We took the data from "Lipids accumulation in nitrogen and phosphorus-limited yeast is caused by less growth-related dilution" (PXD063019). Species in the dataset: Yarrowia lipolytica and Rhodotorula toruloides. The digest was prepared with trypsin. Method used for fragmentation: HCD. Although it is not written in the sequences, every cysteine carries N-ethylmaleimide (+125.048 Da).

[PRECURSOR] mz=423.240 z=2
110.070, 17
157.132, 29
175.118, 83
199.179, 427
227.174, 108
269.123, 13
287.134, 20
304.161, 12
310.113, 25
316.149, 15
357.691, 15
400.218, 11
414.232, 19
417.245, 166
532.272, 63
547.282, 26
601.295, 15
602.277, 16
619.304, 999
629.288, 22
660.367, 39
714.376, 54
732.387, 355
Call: ILSDLER - 50%; else LLSDLER - 50%
I/L variants: identical fragment masses.
Observed mass: 844.465 Da
Assignments for the leading candidate: 175.118 y1, 199.179 a2, 227.174 b2, 287.134 y2-NH3, 304.161 y2, 316.149 int. LSD, 357.691 y6-H2O++, 400.218 y3-NH3, 414.232 parent-H2O++, 417.245 y3, 532.272 y4, 601.295 y5-H2O, 602.277 y5-NH3, 619.304 y5, 714.376 y6-H2O, 732.387 y6